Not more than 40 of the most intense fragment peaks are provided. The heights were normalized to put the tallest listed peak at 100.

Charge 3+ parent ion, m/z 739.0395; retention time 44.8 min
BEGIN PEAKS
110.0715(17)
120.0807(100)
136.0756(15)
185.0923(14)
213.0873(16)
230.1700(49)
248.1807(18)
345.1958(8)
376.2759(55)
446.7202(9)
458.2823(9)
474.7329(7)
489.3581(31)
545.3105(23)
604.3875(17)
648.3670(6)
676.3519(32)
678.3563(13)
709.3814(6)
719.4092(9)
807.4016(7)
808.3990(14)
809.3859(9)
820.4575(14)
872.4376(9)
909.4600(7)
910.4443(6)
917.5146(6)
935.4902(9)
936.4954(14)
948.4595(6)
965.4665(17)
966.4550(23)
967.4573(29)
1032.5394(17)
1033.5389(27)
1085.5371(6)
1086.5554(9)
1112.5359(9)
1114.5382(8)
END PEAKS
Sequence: (+229.16)-DISMMTGFAPDTDDLK(+229.16) (99%)
Precursor mass error: +0.6 ppm; Explained intensity: 63%; Cleavages seen: 14 of 15; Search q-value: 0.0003; Protein's organism: Homo sapiens; Measured neutral mass: 2214.097 Da
What each peak is: y1 = 376.28, y2 = 489.36, y3 = 604.39, y4 = 719.41, y5 = 820.46, y6 = 935.49, y7 = 1032.54, b1 = 345.20, b2 = 458.28, b3 = 545.31, b4 = 676.35, b5 = 807.40, b7 = 965.47, b8 = 1112.54, y8-NH3 = 1086.56, internal PD-CO = 185.09, internal PD = 213.09, Imm-F = 120.08, intact tag = 230.17

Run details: Origin (species): Homo sapiens. Conditions of this sample: material: vitreous humor. Protease: trypsin. MS instrument: Orbitrap Exploris 480 | fragmentation: HCD.